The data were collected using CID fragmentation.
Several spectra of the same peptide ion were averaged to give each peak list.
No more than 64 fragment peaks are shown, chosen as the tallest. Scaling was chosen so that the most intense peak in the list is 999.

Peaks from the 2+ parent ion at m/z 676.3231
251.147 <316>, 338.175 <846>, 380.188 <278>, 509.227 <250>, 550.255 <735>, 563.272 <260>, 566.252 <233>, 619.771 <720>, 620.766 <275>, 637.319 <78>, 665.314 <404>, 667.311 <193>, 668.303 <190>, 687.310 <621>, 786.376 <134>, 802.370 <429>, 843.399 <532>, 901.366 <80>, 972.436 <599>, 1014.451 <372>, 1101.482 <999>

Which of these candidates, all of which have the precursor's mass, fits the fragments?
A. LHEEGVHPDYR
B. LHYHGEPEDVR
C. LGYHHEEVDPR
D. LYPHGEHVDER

A, peptide LHEEGVHPDYR. Tally of matched b and y ions: 15 for A, 3 for B, 1 for C and 1 for D.

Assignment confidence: almost certain, 99%
Ions assigned: 338.175 y2, 550.255 y4, 687.310 y5, 786.376 y6, 843.399 y7, 972.436 y8, 1101.482 y9, 619.771 y10++, 251.147 b2, 380.188 b3, 509.227 b4, 566.252 b5, 665.314 b6, 802.370 b7, 1014.451 b9, 637.319 a6, 667.311 parent-H2O++